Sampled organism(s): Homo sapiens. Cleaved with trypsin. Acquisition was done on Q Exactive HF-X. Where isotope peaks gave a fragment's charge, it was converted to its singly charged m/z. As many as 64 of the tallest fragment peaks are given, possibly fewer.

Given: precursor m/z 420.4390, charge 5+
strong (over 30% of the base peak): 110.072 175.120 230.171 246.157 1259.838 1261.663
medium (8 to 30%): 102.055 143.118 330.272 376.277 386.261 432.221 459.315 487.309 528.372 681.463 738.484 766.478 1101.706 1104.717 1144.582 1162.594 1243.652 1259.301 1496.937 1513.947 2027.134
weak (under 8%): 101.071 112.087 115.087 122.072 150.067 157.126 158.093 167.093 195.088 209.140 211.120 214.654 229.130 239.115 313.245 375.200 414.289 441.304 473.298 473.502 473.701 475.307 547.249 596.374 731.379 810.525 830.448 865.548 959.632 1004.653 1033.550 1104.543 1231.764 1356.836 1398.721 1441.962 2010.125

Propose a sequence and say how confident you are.
AGIK(tmt)THVEK(tmt)EDGEAR
Estimated confidence: 99%
Other candidates: none in contention

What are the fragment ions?
101.071 -> a2 | 102.055 -> imm. E | 110.072 -> imm. H | 112.087 -> imm. R-NH3 | 158.093 -> y1-NH3 | 175.120 -> y1 | 229.130 -> y2-NH3 | 230.171 -> intact tag | 246.157 -> y2 | 375.200 -> y3 | 432.221 -> y4 | 528.372 -> internal-GIK(tmt) | 547.249 -> y5 | 596.374 -> internal-K(tmt)TH | 731.379 -> internal-EK(tmt)ED | 1033.550 -> y7 | 1144.582 -> y8-H2O | 1162.594 -> y8 | 1243.652 -> y9-H2O | 1261.663 -> y9 | 1398.721 -> y10 | 2010.125 -> y14-NH3 | 2027.134 -> y14

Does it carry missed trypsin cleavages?
n = 2; after K4 and K9.

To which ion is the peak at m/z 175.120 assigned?
The ion y1 accounts for m/z 175.120: the last residue (R), charge 1+.

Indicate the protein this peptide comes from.
SNW domain-containing protein 1 (SNW1, Q13573), residues 336 to 350.